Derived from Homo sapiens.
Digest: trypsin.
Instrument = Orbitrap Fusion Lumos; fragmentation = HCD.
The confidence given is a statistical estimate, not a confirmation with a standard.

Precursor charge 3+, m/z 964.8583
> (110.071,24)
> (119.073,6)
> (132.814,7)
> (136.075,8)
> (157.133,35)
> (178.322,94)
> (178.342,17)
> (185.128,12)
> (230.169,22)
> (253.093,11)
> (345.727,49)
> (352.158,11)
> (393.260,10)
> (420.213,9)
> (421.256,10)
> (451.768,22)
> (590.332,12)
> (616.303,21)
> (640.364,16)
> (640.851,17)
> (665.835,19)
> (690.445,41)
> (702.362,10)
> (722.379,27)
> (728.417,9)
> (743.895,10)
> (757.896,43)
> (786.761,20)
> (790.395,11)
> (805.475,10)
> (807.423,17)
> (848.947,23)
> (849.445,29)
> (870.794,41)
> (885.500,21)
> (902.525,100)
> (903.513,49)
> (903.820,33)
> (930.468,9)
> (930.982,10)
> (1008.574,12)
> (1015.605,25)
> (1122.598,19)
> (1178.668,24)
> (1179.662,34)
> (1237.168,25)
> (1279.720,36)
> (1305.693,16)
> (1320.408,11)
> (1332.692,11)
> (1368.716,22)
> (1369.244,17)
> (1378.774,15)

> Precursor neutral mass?
2891.553 Da; that is (m/z − 1.00728) times 3.

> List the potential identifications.
  AIVHDNK(tmt)DGTYAVTYIPDK(tmt)TGR, probability 0.99

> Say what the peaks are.
y6 902.525 | y4++ 345.727 | b12++ 757.896 | y4 690.445 | y9 1279.720 | a2 157.133 | y8 M+1 1179.662 | b14-NH3++ 849.445 | b11++ 722.379 | y7 1015.605 | H immonium 110.071 | y8 1178.668 | b14-H2O++ 848.947 | y6++ 451.768 | cleaved tag 230.169 | y6-NH3 885.500 | b8 1122.598 | b10++ 640.851 | b13++ 807.423 | y9++ 640.364 | y10 1378.774 | b2 185.128 | internal-HD 253.093 | a4 393.260 | internal-DNK(tmt)D 702.362 | b4 421.256 | b15-NH3++ 930.982 | y5 805.475 | internal-PDK(tmt)TG 728.417 | b15-H2O++ 930.468 | Y immonium 136.075

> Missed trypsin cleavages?
2 (after K7 and K19).